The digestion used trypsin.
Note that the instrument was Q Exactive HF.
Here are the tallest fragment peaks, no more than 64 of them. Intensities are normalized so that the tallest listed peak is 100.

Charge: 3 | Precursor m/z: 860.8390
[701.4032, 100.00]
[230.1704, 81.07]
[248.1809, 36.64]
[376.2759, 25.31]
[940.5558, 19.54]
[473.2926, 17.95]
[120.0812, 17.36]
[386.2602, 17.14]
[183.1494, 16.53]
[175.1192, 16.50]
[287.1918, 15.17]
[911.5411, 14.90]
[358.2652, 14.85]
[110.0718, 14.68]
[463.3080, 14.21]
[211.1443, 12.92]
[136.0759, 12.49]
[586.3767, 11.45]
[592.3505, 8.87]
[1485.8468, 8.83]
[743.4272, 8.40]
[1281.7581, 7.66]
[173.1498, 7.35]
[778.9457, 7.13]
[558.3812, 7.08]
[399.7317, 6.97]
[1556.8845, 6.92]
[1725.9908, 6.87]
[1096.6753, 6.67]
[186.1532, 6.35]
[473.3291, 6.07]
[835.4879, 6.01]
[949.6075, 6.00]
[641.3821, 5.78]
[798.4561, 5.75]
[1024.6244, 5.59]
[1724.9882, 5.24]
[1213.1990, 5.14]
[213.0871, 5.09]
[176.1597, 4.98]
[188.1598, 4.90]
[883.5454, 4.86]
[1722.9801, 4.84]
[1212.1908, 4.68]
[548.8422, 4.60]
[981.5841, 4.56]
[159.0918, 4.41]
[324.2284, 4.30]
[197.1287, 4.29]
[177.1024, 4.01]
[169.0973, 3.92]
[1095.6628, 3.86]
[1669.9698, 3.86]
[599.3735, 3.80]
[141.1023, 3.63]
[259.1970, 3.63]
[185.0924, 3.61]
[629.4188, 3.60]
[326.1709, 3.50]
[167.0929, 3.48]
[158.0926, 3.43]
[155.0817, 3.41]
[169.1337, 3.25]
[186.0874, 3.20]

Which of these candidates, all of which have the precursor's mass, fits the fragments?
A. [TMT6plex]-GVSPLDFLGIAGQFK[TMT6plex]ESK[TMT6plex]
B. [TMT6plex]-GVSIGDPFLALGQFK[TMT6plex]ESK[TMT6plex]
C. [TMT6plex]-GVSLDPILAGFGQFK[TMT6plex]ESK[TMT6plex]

[TMT6plex]-GVSLDPILAGFGQFK[TMT6plex]ESK[TMT6plex], listed as C.

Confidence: 0.99
Peak identities: imm F (120.0812) | internal-GQ-CO (158.0926) | internal-PI-CO (183.1494) | internal-DP-CO (185.0924) | internal-GQ (186.0874) | internal-PI (211.1443) | internal-DP (213.0871) | cleaved tag (230.1704) | a1 (259.1970) | b1 (287.1918) | internal-PIL (324.2284) | internal-LDP (326.1709) | a2 (358.2652) | y1 (376.2759) | b2 (386.2602) | y2 (463.3080) | b3 (473.2926) | y5++ (548.8422) | a4 (558.3812) | b4 (586.3767) | y3 (592.3505) | y7++ (641.3821) | b5 (701.4032) | y9++ (743.4272) | y10++ (778.9457) | b6 (798.4561) | y11++ (835.4879) | a7 (883.5454) | b7 (911.5411) | y13++ (940.5558) | y4 (949.6075) | b8 (1024.6244) | b9 (1095.6628) | y5 (1096.6753) | y7 (1281.7581) | y9 (1485.8468) | y10 (1556.8845) | y11 (1669.9698)